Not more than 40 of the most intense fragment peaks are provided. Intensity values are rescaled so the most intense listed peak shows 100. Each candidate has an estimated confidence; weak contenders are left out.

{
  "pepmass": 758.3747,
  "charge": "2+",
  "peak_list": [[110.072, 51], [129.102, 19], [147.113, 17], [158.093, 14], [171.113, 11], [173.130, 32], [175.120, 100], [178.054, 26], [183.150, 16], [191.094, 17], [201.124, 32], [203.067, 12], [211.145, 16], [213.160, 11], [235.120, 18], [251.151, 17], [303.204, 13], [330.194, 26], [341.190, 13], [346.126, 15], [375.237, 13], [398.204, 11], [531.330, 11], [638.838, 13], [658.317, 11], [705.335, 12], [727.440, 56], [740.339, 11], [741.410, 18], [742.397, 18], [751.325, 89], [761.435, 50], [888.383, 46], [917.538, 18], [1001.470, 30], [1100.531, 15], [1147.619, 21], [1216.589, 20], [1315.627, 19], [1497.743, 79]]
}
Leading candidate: TVGSAVLHPTC(cam)SMR - 0.90
Calculated monoisotopic mass: 1514.7334 Da; Error: +1.0 ppm; Explained intensity: 49%; Bond coverage: 6 of 13; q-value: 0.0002; Residues whose order the peaks leave open: T1-V2, G3-A5, P9-M13
Fragment matches: H immonium (110.07); y1-NH3 (158.09); internal AV (171.11); a2 (173.13); y1 (175.12); b2 (201.12); internal VL (213.16); internal HP (235.12); internal LH (251.15); b5-H2O (398.20); y12(2+) (658.32); y6 (751.33); y7 (888.38); y8 (1001.47); y9 (1100.53); y12 (1315.63)

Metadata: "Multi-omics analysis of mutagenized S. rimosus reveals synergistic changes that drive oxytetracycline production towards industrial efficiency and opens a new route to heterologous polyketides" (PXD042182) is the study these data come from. The sample derives from Streptomyces rimosus subsp. rimosus. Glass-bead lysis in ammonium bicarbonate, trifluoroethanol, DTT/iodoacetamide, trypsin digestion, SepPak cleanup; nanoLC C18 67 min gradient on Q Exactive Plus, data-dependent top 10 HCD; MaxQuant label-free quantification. Conditions of this sample: material: cells. Digestion enzyme: trypsin. Peaks come from MaxQuant's processed lists, in which most multiply charged fragments are given as 1+.